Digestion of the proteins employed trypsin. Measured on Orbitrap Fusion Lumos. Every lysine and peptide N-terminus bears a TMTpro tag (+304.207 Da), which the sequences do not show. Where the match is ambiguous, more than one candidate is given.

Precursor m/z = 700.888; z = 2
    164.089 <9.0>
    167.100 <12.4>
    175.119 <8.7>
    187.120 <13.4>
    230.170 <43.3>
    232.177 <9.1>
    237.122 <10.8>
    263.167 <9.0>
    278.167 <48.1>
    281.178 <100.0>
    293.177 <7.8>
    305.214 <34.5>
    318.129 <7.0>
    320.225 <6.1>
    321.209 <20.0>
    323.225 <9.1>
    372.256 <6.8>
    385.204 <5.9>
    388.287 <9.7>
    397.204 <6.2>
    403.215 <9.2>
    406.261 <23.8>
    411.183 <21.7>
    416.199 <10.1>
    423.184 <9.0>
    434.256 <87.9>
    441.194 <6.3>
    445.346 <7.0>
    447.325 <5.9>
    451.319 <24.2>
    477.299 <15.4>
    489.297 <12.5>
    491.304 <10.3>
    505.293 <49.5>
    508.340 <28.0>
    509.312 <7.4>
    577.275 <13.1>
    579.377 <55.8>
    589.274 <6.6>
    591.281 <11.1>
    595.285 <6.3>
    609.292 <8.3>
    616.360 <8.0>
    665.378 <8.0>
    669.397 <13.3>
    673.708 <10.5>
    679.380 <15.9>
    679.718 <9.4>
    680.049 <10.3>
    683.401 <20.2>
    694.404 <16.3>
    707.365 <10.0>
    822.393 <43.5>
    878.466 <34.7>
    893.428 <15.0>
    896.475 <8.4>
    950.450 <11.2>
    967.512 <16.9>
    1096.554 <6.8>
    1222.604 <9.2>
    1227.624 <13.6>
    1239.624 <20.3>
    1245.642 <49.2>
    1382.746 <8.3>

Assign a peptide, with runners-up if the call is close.
EAW[Oxidation]DAGK - high, 90%

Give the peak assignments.
whole tag	305.214
a1	406.261
b1	434.256
y1	451.319
a2	477.299
b2	505.293
y2	508.340
y3	579.377
y4	694.404
b3	707.365
b4	822.393
y5-H2O	878.466
b5	893.428
y5	896.475
b6	950.450
y6	967.512

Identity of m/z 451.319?
Peak at m/z 451.319, assigned y1: the last residue (K), charge 1+.

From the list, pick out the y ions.
y1, y2, y3, y4, y5 and y6.

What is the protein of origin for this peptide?
Acetyl-CoA acetyltransferase, mitochondrial (Acat1, Q8QZT1), residues 221 to 227.